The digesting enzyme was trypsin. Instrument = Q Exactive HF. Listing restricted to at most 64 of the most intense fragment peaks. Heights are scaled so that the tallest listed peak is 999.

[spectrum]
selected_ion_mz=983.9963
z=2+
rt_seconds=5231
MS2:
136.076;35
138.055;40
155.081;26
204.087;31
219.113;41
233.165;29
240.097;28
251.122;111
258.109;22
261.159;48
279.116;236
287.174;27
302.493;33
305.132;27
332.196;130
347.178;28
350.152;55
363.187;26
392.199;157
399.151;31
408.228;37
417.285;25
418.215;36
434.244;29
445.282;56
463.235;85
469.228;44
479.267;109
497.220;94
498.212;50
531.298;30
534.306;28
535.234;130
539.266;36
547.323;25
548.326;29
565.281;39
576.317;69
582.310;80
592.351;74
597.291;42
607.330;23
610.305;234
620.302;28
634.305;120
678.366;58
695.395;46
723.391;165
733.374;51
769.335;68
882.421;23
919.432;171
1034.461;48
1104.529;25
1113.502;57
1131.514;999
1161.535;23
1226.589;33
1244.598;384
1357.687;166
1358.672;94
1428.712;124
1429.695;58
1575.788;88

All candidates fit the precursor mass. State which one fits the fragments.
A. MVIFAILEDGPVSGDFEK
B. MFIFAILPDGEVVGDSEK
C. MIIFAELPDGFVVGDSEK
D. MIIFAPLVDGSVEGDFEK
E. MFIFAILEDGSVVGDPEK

Which one? B, MFIFAILPDGEVVGDSEK. In terms of matched b and y ions, the counts are 0 for A, 16 for B, 6 for C, 1 for D and 10 for E.

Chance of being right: 0.99
Fragment annotation: 219.113 int. FA | 233.165 int. FI-CO | 251.122 a2 | 261.159 int. FI | 279.116 b2 | 332.196 int. IFA | 363.187 y3 | 392.199 b3 | 399.151 int. PDGE | 408.228 int. FIF | 445.282 int. IFAI | 479.267 int. FIFA | 535.234 y5 | 539.266 b4 | 582.310 a5 | 597.291 int. PDGEVV | 610.305 b5 | 634.305 y6 | 695.395 a6 | 723.391 b6 | 733.374 y7 | 919.432 y9 | 1034.461 y10 | 1113.502 y11-H2O | 1131.514 y11 | 1226.589 y12-H2O | 1244.598 y12 | 1357.687 y13 | 1428.712 y14 | 1575.788 y15